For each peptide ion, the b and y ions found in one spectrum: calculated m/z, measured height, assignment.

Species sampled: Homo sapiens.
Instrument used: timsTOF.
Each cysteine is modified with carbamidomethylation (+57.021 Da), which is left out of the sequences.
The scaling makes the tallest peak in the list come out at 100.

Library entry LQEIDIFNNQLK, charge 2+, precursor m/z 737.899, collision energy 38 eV
(242.150 6) (b2)
(371.193 91) (b3)
(388.255 71) (y3)
(484.277 38) (b4)
(502.298 32) (y4)
(599.304 33) (b5)
(616.341 36) (y5)
(712.388 38) (b6)
(763.410 34) (y6)
(876.494 41) (y7)
(973.499 55) (b8)
(991.521 100) (y8)
(1087.542 15) (b9)
(1104.605 38) (y9)
(1215.600 35) (b10)
(1233.647 15) (y10)

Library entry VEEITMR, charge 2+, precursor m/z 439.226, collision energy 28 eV
(358.161 20) (b3)
(407.207 37) (y3)
(471.245 15) (b4)
(520.291 26) (y4)
(649.334 100) (y5)
(778.376 65) (y6)

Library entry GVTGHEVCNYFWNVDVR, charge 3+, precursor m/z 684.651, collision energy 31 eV
(274.187 29) (y2)
(389.214 21) (y3)
(394.706 32) (y6^2)
(420.687 36) (b8^2)
(488.283 23) (y4)
(559.240 68) (b10^2)
(581.268 71) (b6)
(602.326 51) (y5)
(632.774 27) (b11^2)
(680.336 43) (b7)
(725.814 37) (b12^2)
(788.405 100) (y6)
(840.367 25) (b8)
(935.473 37) (y7)
(954.410 28) (b9)
(1117.473 22) (b10)
(1264.542 19) (b11)

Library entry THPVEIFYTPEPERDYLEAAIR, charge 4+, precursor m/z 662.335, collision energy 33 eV
(239.114 51) (b2)
(430.277 35) (y4)
(553.801 49) (y9^2)
(559.320 36) (y5)
(564.278 50) (b5)
(666.849 62) (y11^2)
(672.404 12) (y6)
(677.362 38) (b6)
(731.370 33) (y12^2)
(779.897 100) (y13^2)
(824.430 36) (b7)
(830.420 48) (y14^2)
(835.467 29) (y7)
(911.952 33) (y15^2)
(985.486 26) (y16^2)
(987.493 37) (b8)
(1088.541 28) (b9)

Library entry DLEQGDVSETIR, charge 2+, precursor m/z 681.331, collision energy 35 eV
(288.203 29) (y2)
(358.161 12) (b3)
(389.251 11) (y3)
(486.219 29) (b4)
(518.293 48) (y4)
(543.241 24) (b5)
(605.325 60) (y5)
(658.268 35) (b6)
(704.394 74) (y6)
(757.336 7) (b7)
(819.421 37) (y7)
(876.442 100) (y8)
(1004.501 46) (y9)
(1133.543 30) (y10)
(1246.627 30) (y11)

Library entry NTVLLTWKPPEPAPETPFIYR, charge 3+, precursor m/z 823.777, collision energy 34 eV
(315.166 98) (b3)
(428.250 100) (b4)
(541.334 92) (b5)
(595.814 66) (y10^2)
(642.382 78) (b6)
(695.388 71) (y5)
(724.401 92) (b13^2)
(757.388 28) (y13^2)
(796.435 72) (y6)
(821.435 91) (y14^2)
(828.461 67) (b7)
(914.475 73) (y15^2)
(956.556 64) (b8)
(964.999 98) (y16^2)
(1021.541 67) (y17^2)
(1022.531 98) (y8)
(1066.575 22) (b19^2)
(1078.083 71) (y18^2)
(1093.568 22) (y9)
(1127.617 92) (y19^2)

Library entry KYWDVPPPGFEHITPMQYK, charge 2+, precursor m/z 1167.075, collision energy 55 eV
(593.272 44) (b4)
(666.328 16) (y5)
(692.340 100) (b5)
(789.393 69) (b6)
(1447.704 95) (y12)